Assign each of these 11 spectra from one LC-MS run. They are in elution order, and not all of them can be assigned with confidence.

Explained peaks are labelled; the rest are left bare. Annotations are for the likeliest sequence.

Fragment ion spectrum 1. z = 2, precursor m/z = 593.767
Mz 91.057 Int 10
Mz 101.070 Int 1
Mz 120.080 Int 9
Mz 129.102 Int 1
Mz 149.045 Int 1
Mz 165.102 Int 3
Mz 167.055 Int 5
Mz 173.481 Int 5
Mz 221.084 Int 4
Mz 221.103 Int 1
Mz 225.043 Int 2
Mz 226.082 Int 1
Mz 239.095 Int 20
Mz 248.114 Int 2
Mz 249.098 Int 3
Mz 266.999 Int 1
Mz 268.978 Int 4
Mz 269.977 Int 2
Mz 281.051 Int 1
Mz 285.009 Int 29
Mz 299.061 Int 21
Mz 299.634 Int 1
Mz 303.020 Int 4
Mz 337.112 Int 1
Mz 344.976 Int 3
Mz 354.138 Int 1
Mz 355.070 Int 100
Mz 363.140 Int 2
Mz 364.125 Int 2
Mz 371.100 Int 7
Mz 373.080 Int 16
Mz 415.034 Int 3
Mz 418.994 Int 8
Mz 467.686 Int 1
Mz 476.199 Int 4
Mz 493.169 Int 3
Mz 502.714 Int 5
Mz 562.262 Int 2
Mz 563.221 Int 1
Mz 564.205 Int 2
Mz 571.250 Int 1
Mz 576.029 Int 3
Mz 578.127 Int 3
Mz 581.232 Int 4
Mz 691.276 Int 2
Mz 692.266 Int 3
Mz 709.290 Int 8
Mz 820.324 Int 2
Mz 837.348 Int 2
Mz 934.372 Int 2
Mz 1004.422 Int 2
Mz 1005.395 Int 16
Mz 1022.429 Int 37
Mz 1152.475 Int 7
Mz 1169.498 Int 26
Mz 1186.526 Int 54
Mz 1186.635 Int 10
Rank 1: no reliable match

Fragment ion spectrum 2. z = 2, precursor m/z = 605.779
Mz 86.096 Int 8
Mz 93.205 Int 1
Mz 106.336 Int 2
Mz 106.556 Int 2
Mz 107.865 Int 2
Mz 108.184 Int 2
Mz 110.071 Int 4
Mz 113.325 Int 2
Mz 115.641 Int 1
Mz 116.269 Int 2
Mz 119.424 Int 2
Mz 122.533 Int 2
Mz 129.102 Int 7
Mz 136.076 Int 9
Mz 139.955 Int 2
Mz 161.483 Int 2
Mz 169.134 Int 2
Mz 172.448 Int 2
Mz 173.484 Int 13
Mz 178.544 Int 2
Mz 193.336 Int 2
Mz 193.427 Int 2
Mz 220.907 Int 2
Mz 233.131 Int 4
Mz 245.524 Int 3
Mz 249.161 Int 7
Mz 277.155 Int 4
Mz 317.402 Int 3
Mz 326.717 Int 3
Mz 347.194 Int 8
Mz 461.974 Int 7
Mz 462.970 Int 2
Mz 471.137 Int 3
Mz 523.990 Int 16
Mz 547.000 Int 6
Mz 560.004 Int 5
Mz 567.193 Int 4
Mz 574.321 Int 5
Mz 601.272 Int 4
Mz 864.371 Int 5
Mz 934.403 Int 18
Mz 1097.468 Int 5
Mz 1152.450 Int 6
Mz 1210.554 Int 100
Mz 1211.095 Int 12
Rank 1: no confident match

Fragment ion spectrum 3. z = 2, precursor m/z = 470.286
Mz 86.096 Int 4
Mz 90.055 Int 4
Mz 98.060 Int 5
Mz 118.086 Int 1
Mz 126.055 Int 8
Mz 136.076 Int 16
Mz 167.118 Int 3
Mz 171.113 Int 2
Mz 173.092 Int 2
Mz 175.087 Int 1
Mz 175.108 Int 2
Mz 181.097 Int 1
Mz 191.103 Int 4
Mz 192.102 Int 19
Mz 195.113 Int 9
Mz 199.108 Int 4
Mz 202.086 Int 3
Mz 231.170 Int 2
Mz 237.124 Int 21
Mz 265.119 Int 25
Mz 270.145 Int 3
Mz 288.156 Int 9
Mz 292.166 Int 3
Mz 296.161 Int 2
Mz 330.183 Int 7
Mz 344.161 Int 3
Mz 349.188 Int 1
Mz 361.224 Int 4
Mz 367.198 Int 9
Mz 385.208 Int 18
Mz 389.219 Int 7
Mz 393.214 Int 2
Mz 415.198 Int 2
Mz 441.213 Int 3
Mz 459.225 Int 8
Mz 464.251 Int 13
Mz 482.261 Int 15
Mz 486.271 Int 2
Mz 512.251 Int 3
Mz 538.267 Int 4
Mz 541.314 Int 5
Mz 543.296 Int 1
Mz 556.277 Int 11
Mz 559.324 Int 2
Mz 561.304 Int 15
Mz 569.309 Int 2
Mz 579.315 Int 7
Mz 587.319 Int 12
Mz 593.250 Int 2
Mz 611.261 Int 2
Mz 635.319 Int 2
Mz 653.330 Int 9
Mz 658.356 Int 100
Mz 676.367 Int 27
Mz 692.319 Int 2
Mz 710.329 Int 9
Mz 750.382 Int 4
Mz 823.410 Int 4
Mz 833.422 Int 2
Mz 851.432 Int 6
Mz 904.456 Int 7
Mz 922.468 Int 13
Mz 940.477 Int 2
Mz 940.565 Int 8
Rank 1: unknown

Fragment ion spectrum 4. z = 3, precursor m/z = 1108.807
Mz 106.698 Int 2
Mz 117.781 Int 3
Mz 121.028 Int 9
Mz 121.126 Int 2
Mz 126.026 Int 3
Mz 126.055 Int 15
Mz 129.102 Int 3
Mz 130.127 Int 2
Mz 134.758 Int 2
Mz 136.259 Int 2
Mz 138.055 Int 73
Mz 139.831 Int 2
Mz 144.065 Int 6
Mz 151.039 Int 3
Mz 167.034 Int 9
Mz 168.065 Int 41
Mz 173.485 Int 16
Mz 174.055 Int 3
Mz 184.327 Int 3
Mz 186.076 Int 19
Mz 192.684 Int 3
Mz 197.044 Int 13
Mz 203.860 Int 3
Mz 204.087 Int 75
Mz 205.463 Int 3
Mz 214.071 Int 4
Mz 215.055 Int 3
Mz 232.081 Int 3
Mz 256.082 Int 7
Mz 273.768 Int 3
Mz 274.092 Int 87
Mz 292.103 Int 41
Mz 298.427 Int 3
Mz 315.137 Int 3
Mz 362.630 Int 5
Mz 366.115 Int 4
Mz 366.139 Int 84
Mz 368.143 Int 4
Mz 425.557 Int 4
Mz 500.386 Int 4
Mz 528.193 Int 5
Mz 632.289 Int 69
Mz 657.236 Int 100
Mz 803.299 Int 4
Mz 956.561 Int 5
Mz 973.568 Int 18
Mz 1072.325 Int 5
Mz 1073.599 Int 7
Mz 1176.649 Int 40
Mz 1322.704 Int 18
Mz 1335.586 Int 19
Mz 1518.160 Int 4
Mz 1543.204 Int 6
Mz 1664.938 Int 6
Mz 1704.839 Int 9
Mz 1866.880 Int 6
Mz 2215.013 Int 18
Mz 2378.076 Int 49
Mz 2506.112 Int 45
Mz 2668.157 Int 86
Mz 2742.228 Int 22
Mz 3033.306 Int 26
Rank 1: no peptide assigned

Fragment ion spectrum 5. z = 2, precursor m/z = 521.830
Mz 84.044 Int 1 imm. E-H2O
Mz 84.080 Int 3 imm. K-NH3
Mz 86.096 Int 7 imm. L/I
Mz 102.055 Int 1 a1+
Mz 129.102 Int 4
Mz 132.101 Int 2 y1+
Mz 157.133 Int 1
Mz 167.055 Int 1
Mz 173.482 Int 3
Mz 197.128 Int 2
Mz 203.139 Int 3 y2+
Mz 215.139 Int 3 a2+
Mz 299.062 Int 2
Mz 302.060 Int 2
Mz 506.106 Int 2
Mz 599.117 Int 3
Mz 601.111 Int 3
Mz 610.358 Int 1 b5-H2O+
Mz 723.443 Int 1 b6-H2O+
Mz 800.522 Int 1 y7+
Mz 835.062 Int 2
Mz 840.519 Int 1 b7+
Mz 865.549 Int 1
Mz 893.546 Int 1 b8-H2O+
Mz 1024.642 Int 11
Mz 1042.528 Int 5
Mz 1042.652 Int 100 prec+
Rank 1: ELEKKLVAI [strong, 85%]
Monoisotopic mass: 1041.6434 Da | Bonds covered: 3 of 8 | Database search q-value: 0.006 | Protein's organism: Homo sapiens

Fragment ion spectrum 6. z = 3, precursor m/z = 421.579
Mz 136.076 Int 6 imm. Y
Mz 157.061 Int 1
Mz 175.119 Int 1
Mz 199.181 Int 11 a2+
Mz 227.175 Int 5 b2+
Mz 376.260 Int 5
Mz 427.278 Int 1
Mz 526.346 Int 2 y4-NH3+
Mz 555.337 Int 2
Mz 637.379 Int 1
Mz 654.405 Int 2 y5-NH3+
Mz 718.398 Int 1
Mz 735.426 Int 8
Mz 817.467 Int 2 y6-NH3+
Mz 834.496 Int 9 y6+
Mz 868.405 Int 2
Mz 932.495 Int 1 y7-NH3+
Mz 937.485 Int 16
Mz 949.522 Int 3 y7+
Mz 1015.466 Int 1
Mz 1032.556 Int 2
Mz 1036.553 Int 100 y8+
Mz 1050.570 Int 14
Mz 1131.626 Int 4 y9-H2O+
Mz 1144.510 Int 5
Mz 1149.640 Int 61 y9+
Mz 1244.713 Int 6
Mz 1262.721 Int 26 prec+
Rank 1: ILSDYQRIRV [strong, 90%]
Monoisotopic mass: 1261.7143 Da | Bonds covered: 4 of 9 | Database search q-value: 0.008 | Protein's organism: Homo sapiens

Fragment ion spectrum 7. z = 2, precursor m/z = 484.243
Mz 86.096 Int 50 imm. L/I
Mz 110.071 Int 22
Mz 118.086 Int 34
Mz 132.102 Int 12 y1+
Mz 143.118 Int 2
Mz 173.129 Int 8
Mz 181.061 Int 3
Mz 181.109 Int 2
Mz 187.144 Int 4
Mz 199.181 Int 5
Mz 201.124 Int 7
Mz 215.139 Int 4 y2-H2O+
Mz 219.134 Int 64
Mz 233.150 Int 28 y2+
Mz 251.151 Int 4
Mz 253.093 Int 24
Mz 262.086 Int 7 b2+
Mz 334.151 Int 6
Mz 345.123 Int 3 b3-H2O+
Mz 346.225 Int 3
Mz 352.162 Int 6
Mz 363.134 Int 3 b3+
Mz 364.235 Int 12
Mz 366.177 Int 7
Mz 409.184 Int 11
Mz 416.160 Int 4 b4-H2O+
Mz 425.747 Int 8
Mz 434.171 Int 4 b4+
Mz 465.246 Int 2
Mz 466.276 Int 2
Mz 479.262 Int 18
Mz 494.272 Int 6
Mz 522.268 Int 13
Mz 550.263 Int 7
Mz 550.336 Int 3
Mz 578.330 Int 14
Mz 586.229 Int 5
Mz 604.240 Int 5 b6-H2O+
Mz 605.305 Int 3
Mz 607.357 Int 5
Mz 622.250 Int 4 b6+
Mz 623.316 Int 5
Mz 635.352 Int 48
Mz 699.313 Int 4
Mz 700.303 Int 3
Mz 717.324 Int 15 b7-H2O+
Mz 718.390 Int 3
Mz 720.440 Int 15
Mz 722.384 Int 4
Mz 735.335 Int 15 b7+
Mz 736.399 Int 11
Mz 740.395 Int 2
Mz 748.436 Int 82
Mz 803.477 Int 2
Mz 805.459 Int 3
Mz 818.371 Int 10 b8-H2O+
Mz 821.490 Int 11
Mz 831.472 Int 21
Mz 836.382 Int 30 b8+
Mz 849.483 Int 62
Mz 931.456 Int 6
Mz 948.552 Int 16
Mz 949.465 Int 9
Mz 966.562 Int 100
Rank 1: NM(+15.99)TASTITL [strong, 95%]
Monoisotopic mass: 966.4692 Da | Bonds covered: 6 of 8 | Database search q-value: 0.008 | Protein's organism: Homo sapiens

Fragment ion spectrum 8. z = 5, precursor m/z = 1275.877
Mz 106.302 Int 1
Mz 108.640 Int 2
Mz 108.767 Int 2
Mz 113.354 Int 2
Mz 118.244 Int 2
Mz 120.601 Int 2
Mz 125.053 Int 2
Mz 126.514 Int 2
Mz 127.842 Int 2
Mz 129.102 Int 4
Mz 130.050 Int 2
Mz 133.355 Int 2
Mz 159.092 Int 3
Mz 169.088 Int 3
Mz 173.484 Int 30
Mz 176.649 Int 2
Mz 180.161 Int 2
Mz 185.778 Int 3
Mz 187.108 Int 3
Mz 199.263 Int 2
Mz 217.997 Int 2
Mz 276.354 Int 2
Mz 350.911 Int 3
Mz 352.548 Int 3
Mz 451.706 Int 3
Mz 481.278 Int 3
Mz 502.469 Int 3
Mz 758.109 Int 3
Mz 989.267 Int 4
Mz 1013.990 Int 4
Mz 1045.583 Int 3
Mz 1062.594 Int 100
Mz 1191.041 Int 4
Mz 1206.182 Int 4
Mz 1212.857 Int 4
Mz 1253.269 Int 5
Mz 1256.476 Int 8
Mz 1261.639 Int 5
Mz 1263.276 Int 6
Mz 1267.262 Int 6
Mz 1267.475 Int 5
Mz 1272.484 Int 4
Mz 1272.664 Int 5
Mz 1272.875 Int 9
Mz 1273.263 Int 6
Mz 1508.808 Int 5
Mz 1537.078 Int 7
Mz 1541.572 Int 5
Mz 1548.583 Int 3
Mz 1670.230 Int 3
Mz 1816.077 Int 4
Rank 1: not identified

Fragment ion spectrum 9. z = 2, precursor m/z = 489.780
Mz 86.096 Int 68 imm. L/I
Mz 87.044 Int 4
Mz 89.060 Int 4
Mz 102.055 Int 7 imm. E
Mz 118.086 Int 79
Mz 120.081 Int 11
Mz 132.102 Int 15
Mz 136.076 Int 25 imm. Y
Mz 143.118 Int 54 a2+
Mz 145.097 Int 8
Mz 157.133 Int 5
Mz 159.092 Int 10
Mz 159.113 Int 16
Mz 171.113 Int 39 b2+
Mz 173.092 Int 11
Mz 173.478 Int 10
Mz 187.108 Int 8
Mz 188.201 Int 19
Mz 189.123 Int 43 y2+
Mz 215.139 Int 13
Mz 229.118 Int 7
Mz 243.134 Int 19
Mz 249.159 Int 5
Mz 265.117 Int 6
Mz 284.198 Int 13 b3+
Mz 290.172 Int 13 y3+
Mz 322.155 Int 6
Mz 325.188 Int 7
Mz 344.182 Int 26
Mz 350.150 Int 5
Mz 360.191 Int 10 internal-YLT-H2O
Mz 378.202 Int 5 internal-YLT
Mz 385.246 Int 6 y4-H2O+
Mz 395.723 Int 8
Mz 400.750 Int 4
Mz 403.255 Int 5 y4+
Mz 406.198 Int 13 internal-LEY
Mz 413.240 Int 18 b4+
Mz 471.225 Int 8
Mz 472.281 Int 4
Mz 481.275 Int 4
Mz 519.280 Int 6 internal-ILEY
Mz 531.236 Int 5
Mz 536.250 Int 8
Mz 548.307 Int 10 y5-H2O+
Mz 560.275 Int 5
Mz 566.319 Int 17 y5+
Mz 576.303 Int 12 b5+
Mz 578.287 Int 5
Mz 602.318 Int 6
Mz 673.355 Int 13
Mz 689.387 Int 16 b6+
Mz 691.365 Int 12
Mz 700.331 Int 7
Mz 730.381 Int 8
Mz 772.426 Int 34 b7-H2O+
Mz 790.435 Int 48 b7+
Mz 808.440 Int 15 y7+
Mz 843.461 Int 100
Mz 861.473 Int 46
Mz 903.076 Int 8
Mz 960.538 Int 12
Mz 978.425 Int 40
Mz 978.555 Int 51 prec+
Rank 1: GILEYLTVA [strong, 85%] or VLAEYLTVA [very weak, 15%]
Different peptides fit this precursor.
Monoisotopic mass: 977.5433 Da | Bonds covered: 6 of 8 | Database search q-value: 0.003 | Protein's organism: Homo sapiens

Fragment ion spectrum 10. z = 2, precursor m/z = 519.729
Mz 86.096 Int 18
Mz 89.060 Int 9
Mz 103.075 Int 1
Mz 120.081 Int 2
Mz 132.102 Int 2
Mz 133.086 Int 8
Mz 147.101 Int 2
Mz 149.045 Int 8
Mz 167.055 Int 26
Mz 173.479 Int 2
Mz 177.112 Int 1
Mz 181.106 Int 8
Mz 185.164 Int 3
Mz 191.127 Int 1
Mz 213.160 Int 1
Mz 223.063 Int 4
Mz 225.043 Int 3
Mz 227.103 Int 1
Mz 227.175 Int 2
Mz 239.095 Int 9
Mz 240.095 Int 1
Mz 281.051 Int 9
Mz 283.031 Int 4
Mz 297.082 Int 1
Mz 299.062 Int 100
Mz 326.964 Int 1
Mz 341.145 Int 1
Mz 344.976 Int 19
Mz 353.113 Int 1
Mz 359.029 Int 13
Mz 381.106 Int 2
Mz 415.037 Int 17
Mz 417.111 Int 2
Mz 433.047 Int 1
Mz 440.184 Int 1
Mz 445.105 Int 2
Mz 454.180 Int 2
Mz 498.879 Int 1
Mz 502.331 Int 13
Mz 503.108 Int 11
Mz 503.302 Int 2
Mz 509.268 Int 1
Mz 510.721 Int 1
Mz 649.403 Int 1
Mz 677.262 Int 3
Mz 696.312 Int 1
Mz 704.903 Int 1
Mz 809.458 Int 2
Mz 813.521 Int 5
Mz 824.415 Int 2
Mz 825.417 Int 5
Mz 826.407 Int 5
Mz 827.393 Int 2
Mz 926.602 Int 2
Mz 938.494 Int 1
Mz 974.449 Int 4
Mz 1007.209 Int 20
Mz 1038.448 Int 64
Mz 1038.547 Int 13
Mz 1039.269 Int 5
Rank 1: no reliable match

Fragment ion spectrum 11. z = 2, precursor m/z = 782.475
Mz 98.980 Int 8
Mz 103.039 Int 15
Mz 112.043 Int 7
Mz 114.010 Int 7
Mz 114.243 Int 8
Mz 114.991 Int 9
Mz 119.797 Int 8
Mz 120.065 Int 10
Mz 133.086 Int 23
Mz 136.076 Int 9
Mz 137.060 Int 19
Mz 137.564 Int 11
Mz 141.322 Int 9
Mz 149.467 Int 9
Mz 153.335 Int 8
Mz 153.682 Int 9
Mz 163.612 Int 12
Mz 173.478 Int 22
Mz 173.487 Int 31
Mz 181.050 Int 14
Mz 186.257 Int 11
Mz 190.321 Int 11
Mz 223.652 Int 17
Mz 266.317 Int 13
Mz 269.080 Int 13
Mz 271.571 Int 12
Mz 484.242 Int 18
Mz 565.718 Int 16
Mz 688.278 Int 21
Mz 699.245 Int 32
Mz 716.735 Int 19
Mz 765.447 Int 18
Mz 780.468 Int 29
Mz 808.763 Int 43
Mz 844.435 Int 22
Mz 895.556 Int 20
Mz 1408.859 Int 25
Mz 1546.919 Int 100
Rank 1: no peptide assigned

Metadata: Sampled organism(s): Homo sapiens. Recorded for this sample: run type: fraction series; strain: SK-N-MC expressing HLA-A*02:01; material: cells; health: Ewing sarcoma; treatment: untreated; extract: HLA class I peptides (bb7.2 immunoprecipitation); fraction: 10. No protease was added before measurement. Recorded on Orbitrap Fusion.